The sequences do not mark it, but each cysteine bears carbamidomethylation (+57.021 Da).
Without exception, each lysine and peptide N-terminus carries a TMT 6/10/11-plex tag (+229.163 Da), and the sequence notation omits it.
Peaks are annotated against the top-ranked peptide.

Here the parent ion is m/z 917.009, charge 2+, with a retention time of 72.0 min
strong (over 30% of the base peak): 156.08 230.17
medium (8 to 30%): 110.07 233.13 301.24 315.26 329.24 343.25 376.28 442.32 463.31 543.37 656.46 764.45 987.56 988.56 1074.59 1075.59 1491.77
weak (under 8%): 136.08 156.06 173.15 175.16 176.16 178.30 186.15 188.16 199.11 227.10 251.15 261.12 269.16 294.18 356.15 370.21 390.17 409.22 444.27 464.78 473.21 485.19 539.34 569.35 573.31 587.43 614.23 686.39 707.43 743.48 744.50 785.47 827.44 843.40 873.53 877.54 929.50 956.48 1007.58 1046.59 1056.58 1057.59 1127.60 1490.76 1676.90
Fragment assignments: 376.28 -> y1+ +K, 463.31 -> y2+ +S, 707.43 -> y4+ +PF, 764.45 -> y5+ +G, 877.54 -> y6+ +I, 1490.76 -> y11+, 343.25 -> b1+ +L, 569.35 -> b3+ +PE, 827.44 -> b5+ +EE, 956.48 -> b6+ +E, 988.56 -> y7-H2O+, 315.26 -> a1+, 356.15 -> int. PEE, 485.19 -> int. PEEE, 614.23 -> int. PEEEE, 230.17 -> whole tag
Candidates, best first:
1) LPEEEEIGPFSK (99%)
Calculated monoisotopic mass: 1831.9973 Da
Explained intensity: 45%
Bond coverage: 8 of 11
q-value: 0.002

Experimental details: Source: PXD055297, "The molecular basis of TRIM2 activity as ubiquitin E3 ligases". Organisms in this study: Homo sapiens and Mus musculus. Sample details: method: TMT isobaric labelling, high pH reversed-phase fractionation, nanoLC-MS/MS DDA; fraction: fraction 10. Proteins were subjected to digestion with trypsin. Fragmentation was carried out by HCD.